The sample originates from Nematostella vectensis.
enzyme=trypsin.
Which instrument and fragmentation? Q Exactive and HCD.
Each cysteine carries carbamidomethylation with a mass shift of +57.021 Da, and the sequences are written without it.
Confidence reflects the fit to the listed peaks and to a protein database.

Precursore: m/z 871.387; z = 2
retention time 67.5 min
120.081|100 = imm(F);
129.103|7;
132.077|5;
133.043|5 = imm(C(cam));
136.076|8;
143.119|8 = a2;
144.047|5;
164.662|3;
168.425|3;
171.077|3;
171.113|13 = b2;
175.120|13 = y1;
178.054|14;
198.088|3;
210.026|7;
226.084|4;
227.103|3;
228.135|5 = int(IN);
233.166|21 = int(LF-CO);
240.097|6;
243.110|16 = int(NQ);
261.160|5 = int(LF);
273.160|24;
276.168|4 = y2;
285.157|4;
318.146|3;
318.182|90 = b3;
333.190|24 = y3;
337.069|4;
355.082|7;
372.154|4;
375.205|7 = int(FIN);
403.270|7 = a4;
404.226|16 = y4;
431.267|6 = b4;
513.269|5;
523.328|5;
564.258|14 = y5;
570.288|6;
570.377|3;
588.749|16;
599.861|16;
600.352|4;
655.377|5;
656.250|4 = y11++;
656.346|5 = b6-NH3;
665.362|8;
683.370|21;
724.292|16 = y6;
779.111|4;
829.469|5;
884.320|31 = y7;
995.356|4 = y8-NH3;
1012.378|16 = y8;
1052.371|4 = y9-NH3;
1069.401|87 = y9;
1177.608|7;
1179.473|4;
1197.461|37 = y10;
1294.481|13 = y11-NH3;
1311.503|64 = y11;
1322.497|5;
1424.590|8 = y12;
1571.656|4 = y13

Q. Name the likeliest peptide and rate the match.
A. GLFINQGQCCCAGTR (99%)

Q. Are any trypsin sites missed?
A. None were missed.

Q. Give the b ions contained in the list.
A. b2, b3 and b4.

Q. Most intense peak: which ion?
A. m/z 120.081: imm(F), the immonium ion of phenylalanine.

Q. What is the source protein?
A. Aldehyde dehydrogenase domain-containing protein (NEMVEDRAFT_v1g245626, A7SJA5), residues 281 to 295.